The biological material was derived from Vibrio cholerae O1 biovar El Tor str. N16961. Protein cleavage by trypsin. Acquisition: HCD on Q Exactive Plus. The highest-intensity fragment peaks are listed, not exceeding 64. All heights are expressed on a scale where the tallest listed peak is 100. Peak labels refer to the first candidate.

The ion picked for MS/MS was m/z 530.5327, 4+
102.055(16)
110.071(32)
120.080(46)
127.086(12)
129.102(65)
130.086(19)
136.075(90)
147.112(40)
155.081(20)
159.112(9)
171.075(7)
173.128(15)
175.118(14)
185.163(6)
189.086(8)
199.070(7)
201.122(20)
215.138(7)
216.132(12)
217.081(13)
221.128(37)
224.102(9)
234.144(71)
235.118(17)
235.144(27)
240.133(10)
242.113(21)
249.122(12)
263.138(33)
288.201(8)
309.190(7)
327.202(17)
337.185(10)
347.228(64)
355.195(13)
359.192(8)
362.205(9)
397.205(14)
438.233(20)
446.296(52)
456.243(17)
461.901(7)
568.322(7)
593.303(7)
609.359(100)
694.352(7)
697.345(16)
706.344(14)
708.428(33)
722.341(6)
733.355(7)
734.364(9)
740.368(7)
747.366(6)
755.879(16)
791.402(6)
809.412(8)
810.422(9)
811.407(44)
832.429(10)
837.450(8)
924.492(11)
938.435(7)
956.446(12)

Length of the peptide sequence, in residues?
19 amino acid residues.

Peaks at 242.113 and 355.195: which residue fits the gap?
That is a gap of 113.082, so it matches leucine or isoleucine (L/I) (residue mass 113.084).

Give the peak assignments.
- 147.112: y1
- 234.144: y2
- 347.228: y3
- 446.296: y4
- 609.359: y5
- 708.428: y6
- 924.492: y8
- 832.429: y14++
- 155.081: b2
- 242.113: b3
- 355.195: b4
- 456.243: b5
- 791.402: b8
- 706.344: b13++
- 755.879: b14++
- 129.102: y1-H2O
- 130.086: y1-NH3
- 216.132: y2-H2O
- 215.138: y4-NH3++
- 224.102: b3-H2O
- 337.185: b4-H2O
- 438.233: b5-H2O
- 697.345: b13-H2O++
- 747.366: b14-NH3++
- 127.086: a2
- 327.202: a4
- 173.128: internal SI-CO
- 189.086: internal ES-CO
- 199.070: internal ES-H2O
- 201.122: internal SI
- 217.081: internal ES
- 235.118: internal PH
- 235.144: internal VY-CO
- 263.138: internal VY
- 359.192: internal GSIT
- 362.205: internal VYV
- 740.368: internal PHTKFE
- 102.055: E immonium
- 110.071: H immonium
- 120.080: F immonium
- 136.075: Y immonium

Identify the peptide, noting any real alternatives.
PGSITPHTKFESEVYVLSK
Confidence in the match: 0.99

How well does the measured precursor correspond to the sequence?
The calculated m/z comes out at 530.5322, for an error of +0.9 ppm.